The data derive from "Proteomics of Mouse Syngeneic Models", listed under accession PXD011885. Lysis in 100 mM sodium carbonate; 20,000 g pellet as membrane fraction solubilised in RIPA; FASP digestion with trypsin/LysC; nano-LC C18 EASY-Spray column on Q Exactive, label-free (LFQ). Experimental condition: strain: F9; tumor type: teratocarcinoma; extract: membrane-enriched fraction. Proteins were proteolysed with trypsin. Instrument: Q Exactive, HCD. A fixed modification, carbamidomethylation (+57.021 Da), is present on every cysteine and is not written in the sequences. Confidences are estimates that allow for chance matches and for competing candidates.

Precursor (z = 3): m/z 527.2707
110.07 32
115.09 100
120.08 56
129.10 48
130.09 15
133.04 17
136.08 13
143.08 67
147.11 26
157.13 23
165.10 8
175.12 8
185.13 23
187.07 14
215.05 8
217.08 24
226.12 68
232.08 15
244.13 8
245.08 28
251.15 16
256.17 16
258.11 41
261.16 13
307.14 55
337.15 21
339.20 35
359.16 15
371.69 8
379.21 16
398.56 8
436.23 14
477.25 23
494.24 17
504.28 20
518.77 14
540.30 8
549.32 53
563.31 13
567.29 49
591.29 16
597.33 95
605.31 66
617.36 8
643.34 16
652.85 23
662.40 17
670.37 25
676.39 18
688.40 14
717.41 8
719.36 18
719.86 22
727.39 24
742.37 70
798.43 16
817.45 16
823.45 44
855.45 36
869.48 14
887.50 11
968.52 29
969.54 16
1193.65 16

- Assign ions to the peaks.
  * 147.11 = y1 +K
* 307.14 = y2 +C
* 477.25 = y4 +GI
* 605.31 = y6 +GA
* 742.37 = y7 +H
* 371.69 = y7 2+
* 855.45 = y8 +L
* 1193.65 = y11 +PQL
* 597.33 = y11 2+
* 719.36 = y13 2+ +DE
* 143.08 = b2 +AA
* 258.11 = b3 +D
* 129.10 = y1-H2O
* 130.09 = y1-NH3
* 652.85 = y12-H2O 2+
* 115.09 = a2
* 187.07 = int(AD)
* 217.08 = int(DE-CO)
* 226.12 = int(PQ)
* 245.08 = int(DE)
* 339.20 = int(PQL)
* 110.07 = Imm-H
* 133.04 = Imm-C(cam)
* 719.86 = y13 2+ M+1

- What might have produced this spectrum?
  AADEPQLLHGAGICK
Est. probability: 99%
Another precursor seems to contribute: HLAGLGLTEAIDKNK, 3+, precursor 527.30. Ions: b2 251.15, y2 261.16, b4 379.21, y4 504.28, b6 549.32, y5 617.36, b7 662.40, y6 688.40, y7 817.45